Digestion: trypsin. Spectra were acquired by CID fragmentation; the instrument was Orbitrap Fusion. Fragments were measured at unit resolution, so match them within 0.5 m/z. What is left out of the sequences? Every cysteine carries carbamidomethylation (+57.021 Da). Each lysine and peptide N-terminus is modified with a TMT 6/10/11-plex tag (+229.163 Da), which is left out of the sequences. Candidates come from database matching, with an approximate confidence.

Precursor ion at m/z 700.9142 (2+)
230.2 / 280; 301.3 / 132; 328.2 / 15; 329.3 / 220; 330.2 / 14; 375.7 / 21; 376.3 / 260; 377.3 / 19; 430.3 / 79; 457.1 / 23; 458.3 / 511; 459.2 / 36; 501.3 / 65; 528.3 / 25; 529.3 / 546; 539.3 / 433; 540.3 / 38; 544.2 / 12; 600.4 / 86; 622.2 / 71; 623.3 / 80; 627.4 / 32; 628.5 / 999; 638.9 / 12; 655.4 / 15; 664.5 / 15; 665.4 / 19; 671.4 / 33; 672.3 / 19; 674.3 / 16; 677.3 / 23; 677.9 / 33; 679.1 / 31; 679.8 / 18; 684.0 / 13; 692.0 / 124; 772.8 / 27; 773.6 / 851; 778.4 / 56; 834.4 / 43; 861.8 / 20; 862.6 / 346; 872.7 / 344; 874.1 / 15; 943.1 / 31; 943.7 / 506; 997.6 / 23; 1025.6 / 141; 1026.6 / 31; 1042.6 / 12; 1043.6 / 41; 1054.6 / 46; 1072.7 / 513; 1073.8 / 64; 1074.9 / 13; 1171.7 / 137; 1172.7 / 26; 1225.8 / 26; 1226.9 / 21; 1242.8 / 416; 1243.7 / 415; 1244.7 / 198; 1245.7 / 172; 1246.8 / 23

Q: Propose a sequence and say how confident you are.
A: VEAVAYYK [confident]

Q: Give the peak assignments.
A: y1 (376.3), y2 (539.3), y4 (773.6), y5 (872.7), y6 (943.7), y7 (1072.7), b1 (329.3), b2 (458.3), b3 (529.3), b4 (628.5), b6 (862.6), b7 (1025.6), y7-18 (1054.6), a1 (301.3), a2 (430.3), a3 (501.3), a4 (600.4), a5 (671.4), a7 (997.6), precursor-18^2 (692.0), y1 M+1 (377.3), b2 M+1 (459.2), y2 M+1 (540.3), b7 M+1 (1026.6), y7 M+1 (1073.8)

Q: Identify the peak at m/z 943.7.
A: m/z 943.7 is labelled y6, which refers to the last 6 residues (AVAYYK), charge 1+.